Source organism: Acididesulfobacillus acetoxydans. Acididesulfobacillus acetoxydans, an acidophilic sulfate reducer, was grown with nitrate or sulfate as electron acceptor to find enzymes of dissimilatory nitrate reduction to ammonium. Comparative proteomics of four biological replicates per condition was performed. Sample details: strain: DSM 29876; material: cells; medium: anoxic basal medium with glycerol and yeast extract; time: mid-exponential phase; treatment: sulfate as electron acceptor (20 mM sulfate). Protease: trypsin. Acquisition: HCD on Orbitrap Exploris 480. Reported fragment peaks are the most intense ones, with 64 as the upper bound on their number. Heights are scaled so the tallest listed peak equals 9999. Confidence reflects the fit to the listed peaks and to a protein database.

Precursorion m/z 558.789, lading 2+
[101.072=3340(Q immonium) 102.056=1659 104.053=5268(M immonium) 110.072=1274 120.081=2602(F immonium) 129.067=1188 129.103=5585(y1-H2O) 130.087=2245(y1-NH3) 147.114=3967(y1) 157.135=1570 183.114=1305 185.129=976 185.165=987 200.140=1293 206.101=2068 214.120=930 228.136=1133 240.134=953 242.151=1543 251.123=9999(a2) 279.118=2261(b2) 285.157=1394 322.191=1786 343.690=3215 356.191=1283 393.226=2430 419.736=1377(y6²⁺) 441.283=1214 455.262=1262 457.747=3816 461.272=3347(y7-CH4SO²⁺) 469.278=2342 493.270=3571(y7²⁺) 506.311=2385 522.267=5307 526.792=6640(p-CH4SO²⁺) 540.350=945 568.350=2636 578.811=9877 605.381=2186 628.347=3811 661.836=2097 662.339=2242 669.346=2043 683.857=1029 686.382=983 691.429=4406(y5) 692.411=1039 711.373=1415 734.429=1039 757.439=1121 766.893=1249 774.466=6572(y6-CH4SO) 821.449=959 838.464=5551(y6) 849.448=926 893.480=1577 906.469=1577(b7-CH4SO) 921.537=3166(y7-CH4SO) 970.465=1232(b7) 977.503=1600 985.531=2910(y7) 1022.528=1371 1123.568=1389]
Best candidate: MFM[+15.9949]FRLQK
Certainty: firm, 98%
Modifications: oxidation on M3 | Monoisotopic mass: 1115.5620 Da | Intensity explained: 47% | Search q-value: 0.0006 | Protein: Adenylyl-sulfate reductase (DEACI_0465, A0A8S0XAH9) | Neutral mass: 1115.563 Da | Residues the ladder does not order: F4-Q7
Probable second peptide in the scan: LAGGVAVIQVGAATETEMKEKK, 4+, precursor 558.31. Ions: b2 185.129, b3 242.151, b6 469.278, b7 568.350, y7 893.480, y8 1022.528, y9 1123.568